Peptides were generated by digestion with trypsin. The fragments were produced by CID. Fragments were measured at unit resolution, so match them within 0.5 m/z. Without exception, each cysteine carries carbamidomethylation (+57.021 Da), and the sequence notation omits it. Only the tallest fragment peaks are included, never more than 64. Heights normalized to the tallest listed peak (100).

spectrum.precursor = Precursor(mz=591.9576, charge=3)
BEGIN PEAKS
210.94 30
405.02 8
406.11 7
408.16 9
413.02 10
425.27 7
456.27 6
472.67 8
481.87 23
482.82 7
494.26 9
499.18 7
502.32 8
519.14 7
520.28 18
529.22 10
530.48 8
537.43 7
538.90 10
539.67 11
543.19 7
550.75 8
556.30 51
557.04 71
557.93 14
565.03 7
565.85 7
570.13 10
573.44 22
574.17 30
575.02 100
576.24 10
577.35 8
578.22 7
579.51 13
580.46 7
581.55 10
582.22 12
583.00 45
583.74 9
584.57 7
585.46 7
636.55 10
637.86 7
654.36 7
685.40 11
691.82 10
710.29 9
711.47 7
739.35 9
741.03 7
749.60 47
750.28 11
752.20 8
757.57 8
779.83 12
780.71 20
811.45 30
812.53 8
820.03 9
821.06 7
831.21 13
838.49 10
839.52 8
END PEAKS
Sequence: IYDSMQKPAFVFDGR, 0.85; anything else, 0.15
Formula: C81H120N20O23S; Monoisotopic mass: 1772.8556 Da; Matched intensity: 17%; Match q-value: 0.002
What each peak is: [(494.26, "y4"), (811.45, "y7"), (583.00, "y10++"), (691.82, "y12++"), (749.60, "y13++"), (831.21, "y14++"), (812.53, "y7 iso1")]